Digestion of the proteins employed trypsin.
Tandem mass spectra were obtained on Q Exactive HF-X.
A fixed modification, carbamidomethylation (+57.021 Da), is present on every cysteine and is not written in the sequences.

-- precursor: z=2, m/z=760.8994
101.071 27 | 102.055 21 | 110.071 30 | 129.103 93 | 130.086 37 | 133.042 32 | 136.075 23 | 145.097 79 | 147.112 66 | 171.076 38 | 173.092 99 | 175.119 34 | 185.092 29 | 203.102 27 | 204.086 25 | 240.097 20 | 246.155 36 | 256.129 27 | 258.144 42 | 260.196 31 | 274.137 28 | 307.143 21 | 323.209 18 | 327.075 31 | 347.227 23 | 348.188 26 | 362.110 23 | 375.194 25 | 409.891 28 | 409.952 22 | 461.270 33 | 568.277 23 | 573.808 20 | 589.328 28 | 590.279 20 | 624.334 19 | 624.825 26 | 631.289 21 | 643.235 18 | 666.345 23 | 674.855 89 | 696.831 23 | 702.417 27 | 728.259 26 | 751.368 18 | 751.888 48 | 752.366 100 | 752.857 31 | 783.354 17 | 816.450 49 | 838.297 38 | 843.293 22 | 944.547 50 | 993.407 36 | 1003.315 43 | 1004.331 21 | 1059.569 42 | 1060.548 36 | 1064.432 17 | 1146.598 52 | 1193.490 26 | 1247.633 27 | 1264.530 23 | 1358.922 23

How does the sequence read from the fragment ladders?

The precursor sits at m/z 760.8994 with charge 2+, so the neutral mass is 1519.784 Da.

From the C-terminus, the y series, with water plus one proton (19.018) as its origin:
y1 147.112: +128.094 = K
y2 260.196: +113.084 = L/I
y3 347.227: +87.031 = S
y4 461.270: +114.043 = N
y5 589.328: +128.058 = Q
y6 702.417: +113.089 = L/I
y7 816.450: +114.033 = N
y8 944.547: +128.097 = K
y9 1059.569: +115.022 = D
y10 1146.598: +87.029 = S
Last y -> MH+ (whole peptide): 374.19 = an unassigned stretch

b ladder, read from the N-terminal end, beginning with a proton (1.007):
b2 173.092: +172.085 = maybe A + T; order not shown
b3 274.137: +101.045 = T
b4 375.194: +101.057 = T
b ion 1060.548: +685.354 = an unassigned stretch

Reading, N- to C-terminus: [172.085]TTSDKNLQNSLK (unresolved stretches are given as masses). Read L as L or I.

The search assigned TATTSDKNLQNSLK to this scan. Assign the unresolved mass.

172.085 = TA (calculated 172.085)
The whole peptide comes to 1519.784 Da, against 1519.784 measured.

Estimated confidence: confident, 99%
Ion assignments: 147.112 y1 | 260.196 y2 | 347.227 y3 | 461.270 y4 | 589.328 y5 | 702.417 y6 | 816.450 y7 | 944.547 y8 | 1059.569 y9 | 1146.598 y10 | 573.808 y10(2+) | 624.334 y11(2+) | 674.855 y12(2+) | 173.092 b2 | 274.137 b3 | 375.194 b4 | 1060.548 b10 | 129.103 y1-H2O | 130.086 y1-NH3 | 666.345 y12-NH3(2+) | 256.129 b3-H2O | 145.097 a2 | 751.888 parent-H2O(2+) | 185.092 TT-H2O internal | 203.102 TT internal | 101.071 imm Q